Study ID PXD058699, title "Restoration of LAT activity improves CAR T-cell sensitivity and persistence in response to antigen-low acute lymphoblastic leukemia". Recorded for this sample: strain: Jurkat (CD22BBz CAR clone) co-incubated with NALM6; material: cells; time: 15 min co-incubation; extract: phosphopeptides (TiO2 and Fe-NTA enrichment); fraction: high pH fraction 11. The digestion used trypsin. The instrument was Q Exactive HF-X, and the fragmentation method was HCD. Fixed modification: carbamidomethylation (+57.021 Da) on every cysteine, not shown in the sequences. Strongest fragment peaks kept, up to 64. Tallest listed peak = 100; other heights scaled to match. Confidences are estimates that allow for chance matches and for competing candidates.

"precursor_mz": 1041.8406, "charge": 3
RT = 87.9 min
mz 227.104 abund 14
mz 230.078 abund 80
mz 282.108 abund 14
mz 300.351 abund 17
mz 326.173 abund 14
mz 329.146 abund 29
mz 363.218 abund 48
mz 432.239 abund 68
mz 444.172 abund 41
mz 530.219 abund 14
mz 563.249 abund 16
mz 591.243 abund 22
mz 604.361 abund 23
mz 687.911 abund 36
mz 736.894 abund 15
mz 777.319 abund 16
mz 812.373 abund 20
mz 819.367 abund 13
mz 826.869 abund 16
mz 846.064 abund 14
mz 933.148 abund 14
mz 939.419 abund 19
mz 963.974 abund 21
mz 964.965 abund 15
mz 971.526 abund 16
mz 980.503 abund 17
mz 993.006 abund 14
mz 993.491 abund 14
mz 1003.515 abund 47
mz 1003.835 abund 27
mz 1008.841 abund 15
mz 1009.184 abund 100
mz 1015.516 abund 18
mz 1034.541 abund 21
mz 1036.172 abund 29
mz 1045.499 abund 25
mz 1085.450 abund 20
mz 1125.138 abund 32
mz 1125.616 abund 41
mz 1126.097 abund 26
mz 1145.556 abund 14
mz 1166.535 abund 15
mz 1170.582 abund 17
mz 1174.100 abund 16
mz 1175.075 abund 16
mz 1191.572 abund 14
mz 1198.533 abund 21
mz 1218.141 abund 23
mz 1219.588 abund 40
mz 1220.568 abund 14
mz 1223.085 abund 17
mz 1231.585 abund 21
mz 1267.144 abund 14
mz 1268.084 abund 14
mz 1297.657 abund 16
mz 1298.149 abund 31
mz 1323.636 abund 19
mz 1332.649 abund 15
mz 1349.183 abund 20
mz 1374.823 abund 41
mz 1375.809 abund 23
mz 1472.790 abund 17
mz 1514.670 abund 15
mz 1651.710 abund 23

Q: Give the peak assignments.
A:
m/z 227.104: internal PE
m/z 230.078: b2
m/z 326.173: internal PEV
m/z 329.146: b3
m/z 363.218: y3
m/z 432.239: y4-H3PO4
m/z 444.172: b4
m/z 530.219: y4
m/z 563.249: a5
m/z 591.243: b5
m/z 687.911: y13-H3PO4 2+
m/z 736.894: y13 2+
m/z 777.319: b6
m/z 939.419: b16 2+
m/z 1009.184: parent-H3PO4 3+
m/z 1034.541: y9
m/z 1036.172: parent-NH3 3+
m/z 1045.499: b18 2+
m/z 1085.450: b9
m/z 1166.535: b21-NH3 2+
m/z 1174.100: y21 2+
m/z 1198.533: b10
m/z 1218.141: y22-H3PO4 2+
m/z 1223.085: b22-NH3 2+
m/z 1231.585: b22 2+
m/z 1267.144: y22 2+
m/z 1297.657: b23 2+
m/z 1298.149: b23 2+ iso1
m/z 1374.823: y13-H3PO4
m/z 1472.790: y13
m/z 1514.670: b13
m/z 1651.710: b14

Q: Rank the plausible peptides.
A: DNVDFWGNHLTQSHPEVLGTTIK[Label:2H(4)]S[Phospho]PDK[Label:2H(4)]
Assignment confidence: 99%
Alternatives: none

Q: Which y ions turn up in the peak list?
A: y3, y4, y9, y13, y21 and y22.